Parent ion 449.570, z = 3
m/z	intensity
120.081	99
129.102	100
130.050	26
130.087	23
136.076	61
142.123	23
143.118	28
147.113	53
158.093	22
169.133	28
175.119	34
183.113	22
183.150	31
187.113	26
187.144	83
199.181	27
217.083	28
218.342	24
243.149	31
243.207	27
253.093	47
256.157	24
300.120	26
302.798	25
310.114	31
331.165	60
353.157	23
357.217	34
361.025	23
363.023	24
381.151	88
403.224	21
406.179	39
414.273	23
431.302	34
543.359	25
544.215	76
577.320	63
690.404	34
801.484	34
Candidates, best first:
1. DHGAYIITDTIK, 99%
PTMs: none
Chemical formula: C60H95N15O20
Matched intensity: 39%
Precursor neutral mass: 1345.688 Da
Order not shown by the fragments: D1-H2, T8-I11
Assignments:
y1-H2O 129.102
y1-NH3 130.087
immonium Y 136.076
y1 147.113
b2 253.093
b3 310.114
a4 353.157
b4 381.151
b5 544.215
y5 577.320
y6 690.404

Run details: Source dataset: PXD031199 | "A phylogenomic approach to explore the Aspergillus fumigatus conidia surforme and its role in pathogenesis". Conditions of this sample: material: conidial surface peptides (trypsin shaving); medium: potato dextrose agar. The sample was digested using trypsin. The mass spectrometer was Q Exactive HF.